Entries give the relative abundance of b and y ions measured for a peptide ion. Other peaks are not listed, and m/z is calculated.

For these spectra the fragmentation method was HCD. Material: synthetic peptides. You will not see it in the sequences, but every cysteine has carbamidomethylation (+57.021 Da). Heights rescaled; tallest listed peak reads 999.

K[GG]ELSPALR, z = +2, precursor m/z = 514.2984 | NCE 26
pic 656.409 intensité 999 = y6
pic 543.325 intensité 509 = y5
pic 456.293 intensité 390 = y4
pic 372.188 intensité 270 = b2
pic 485.272 intensité 240 = b3
pic 785.452 intensité 230 = y7
pic 572.304 intensité 140 = b4
pic 175.119 intensité 80 = y1
pic 853.478 intensité 40 = b7
pic 288.203 intensité 20 = y2
pic 359.240 intensité 20 = y3
pic 740.394 intensité 20 = b6

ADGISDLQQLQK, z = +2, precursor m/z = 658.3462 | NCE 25
pic 959.516 intensité 999 = y8
pic 244.093 intensité 260 = b3
pic 872.484 intensité 190 = y7
pic 357.177 intensité 170 = b4
pic 644.373 intensité 160 = y5
pic 147.113 intensité 120 = y1
pic 757.457 intensité 120 = y6
pic 516.314 intensité 110 = y4
pic 275.171 intensité 90 = y2
pic 388.255 intensité 80 = y3
pic 187.071 intensité 60 = b2
pic 565.314 intensité 60 = y10²⁺
pic 1129.621 intensité 50 = y10
pic 444.209 intensité 40 = b5
pic 480.261 intensité 40 = y8²⁺
pic 672.320 intensité 40 = b7
pic 536.803 intensité 30 = y9²⁺
pic 559.236 intensité 30 = b6
pic 800.378 intensité 30 = b8
pic 928.437 intensité 30 = b9
pic 1041.521 intensité 30 = b10
pic 1169.580 intensité 30 = b11
pic 1072.600 intensité 20 = y9
pic 622.828 intensité 10 = y11²⁺

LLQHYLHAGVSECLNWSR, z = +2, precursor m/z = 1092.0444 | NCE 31
pic 1415.648 intensité 999 = y12
pic 1278.590 intensité 699 = y11
pic 1207.552 intensité 669 = y10
pic 1528.733 intensité 569 = y13
pic 655.356 intensité 509 = b5
pic 914.931 intensité 509 = y15²⁺
pic 768.440 intensité 400 = b6
pic 1691.796 intensité 320 = y14
pic 905.499 intensité 270 = b7
pic 1051.463 intensité 270 = y8
pic 492.293 intensité 240 = b4
pic 976.536 intensité 170 = b8
pic 835.388 intensité 140 = y6
pic 978.960 intensité 140 = y16²⁺
pic 175.119 intensité 110 = y1
pic 846.402 intensité 100 = y14²⁺
pic 1828.855 intensité 100 = y15
pic 1132.626 intensité 90 = b10
pic 355.234 intensité 80 = b3
pic 708.328 intensité 80 = y12²⁺
pic 1033.558 intensité 80 = b9
pic 1035.502 intensité 80 = y17²⁺
pic 262.151 intensité 70 = y2
pic 964.431 intensité 70 = y7
pic 1150.531 intensité 70 = y9
pic 562.273 intensité 60 = y4
pic 868.433 intensité 60 = b15²⁺
pic 227.175 intensité 50 = b2
pic 448.230 intensité 40 = y3
pic 675.357 intensité 40 = y5
pic 764.870 intensité 40 = y13²⁺

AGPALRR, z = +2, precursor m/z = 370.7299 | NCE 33
pic 175.119 intensité 999 = y1
pic 335.211 intensité 649 = y6²⁺
pic 306.701 intensité 569 = y5²⁺
pic 226.119 intensité 120 = b3
pic 129.066 intensité 100 = b2
pic 515.341 intensité 90 = y4
pic 444.304 intensité 80 = y3
pic 566.341 intensité 80 = b6
pic 297.156 intensité 60 = b4
pic 612.394 intensité 60 = y5
pic 331.220 intensité 40 = y2
pic 410.240 intensité 30 = b5